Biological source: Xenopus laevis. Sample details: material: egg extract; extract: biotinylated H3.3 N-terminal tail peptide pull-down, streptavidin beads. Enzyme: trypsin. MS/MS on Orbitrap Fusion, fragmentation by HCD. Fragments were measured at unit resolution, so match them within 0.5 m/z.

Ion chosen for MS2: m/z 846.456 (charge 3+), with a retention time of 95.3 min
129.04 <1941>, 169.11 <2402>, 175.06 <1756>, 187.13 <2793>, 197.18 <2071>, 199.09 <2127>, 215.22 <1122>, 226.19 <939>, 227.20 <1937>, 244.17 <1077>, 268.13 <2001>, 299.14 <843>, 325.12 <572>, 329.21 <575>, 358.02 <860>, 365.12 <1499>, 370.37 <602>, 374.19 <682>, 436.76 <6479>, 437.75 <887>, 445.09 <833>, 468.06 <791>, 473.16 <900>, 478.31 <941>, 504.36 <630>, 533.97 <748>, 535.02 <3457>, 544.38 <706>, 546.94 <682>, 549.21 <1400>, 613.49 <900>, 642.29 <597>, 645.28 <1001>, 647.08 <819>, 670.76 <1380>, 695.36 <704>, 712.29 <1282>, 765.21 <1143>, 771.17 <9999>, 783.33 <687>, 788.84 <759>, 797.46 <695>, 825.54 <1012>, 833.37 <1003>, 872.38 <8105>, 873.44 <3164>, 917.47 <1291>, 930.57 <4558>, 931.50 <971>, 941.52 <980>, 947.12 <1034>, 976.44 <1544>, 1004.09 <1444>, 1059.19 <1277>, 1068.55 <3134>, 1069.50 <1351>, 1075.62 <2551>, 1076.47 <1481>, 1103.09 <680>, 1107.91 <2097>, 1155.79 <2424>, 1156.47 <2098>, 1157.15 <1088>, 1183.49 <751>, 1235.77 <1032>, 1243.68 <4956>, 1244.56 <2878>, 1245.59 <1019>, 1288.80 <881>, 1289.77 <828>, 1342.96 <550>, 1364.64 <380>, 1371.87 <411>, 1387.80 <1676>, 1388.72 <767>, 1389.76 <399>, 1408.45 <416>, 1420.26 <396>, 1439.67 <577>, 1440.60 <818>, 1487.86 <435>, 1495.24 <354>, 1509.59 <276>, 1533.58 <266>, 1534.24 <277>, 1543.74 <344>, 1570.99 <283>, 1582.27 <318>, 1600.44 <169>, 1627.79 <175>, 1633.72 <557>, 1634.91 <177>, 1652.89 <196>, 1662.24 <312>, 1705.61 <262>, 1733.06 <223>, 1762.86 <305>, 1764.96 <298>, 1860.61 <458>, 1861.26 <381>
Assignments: [(175.06, "y1"), (872.38, "y7"), (436.76, "y7++"), (1068.55, "y9"), (535.02, "y9++"), (1183.49, "y10"), (1371.87, "y12"), (533.97, "y14+++"), (917.47, "y16++"), (1107.91, "y20++"), (1156.47, "y21++"), (771.17, "y21+++"), (227.20, "b2"), (478.31, "b5"), (833.37, "b16++"), (1235.77, "b12-H2O"), (199.09, "a2"), (1059.19, "y19++ or b20-H2O++"), (873.44, "y7 M+1"), (1069.50, "y9 M+1")]
Likeliest peptide: ILPPGLLAYLDSTDPVPEKDIDR (0.99)
Mods: none
Elemental formula: C115H185N27O37
Share of listed intensity explained: 40%
Bond coverage: 10 of 22
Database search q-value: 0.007
Neutral mass: 2536.346 Da
Residues whose order the peaks leave open: P4-G5, A8-Y9, L10-D11, S12-T13, P15-V16, P17-D22